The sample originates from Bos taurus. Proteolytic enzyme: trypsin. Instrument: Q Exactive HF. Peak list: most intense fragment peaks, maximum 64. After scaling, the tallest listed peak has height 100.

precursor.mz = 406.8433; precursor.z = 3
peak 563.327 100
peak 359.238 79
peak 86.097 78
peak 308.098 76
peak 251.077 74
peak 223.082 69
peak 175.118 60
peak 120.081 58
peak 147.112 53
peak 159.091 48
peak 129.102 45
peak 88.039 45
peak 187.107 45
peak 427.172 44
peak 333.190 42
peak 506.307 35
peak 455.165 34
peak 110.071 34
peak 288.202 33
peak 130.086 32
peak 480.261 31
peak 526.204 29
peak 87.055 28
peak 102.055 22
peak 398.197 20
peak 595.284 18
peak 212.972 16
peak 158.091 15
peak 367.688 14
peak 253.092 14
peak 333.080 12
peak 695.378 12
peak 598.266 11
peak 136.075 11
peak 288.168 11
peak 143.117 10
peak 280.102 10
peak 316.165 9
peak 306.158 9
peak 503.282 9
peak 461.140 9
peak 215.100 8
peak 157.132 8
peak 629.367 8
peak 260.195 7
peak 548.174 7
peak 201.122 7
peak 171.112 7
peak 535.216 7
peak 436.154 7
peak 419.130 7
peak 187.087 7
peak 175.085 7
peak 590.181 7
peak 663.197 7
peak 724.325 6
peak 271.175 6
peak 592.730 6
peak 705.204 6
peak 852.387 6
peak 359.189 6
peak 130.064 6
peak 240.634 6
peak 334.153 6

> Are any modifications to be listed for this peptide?
Modifications to report: none.

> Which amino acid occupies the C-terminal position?
Lysine (K).

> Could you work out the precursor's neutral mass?
It comes to 1217.508 Da, via (m/z − 1.00728) × 3.

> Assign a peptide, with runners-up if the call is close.
  NDHQEDFWK (99%)

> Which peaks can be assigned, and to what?
147.112: y1
333.190: y2
480.261: y3
240.634: y3²⁺
595.284: y4
724.325: y5
852.387: y6
129.102: y1-H2O
130.086: y1-NH3
316.165: y2-NH3
87.055: a1
88.039: immonium D
102.055: immonium E
110.071: immonium H
120.081: immonium F
159.091: immonium W